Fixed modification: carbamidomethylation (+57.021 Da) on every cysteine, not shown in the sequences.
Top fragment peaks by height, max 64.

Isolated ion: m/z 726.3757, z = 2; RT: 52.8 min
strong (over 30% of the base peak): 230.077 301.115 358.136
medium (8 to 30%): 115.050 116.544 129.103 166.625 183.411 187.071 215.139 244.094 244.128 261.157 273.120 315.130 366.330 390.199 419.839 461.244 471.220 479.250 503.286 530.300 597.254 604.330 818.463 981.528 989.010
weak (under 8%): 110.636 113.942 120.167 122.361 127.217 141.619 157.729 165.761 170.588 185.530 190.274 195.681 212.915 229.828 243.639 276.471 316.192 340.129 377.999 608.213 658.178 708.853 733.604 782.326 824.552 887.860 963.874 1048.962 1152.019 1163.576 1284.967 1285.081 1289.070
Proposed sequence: [Carbamyl]-ADAGIYTITLENK (confidence 99%)
PTMs: carbamylation on the N-terminus
Formula: C63H102N16O23
Monoisotopic mass: 1450.7304 Da
Mass error: +4.5 ppm
Share of listed intensity explained: 59%
Cleavages seen: 10 of 12
Protein: Titin (TTN, Q8WZ42)
Protein positions: 15379-15391
Precursor neutral mass: 1450.737 Da
Stretches of unproven order: T7-I8, N12-K13
What each peak is: b4 358.136, b3 301.115, b2 230.077, y8 981.528, y5 604.330, y2 261.157, b1 115.050, a3 273.120, internal-EN 244.094, y3 390.199, y4 503.286, internal-DA 187.071, y7 818.463, b5 471.220, internal-TI 215.139, y1-H2O 129.103, internal-YTIT 479.250, y2-NH3 244.128, b4-H2O 340.129

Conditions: Source organism: Homo sapiens. Conditions of this sample: clinical group: histologically normal; time: adult; material: esophagus; extract: basic reversed-phase peptide fractionation; method: basic reversed-phase fractionation, LTQ Orbitrap Velos; fraction: 08. The peptides result from digestion with trypsin. The method of fragmentation was HCD.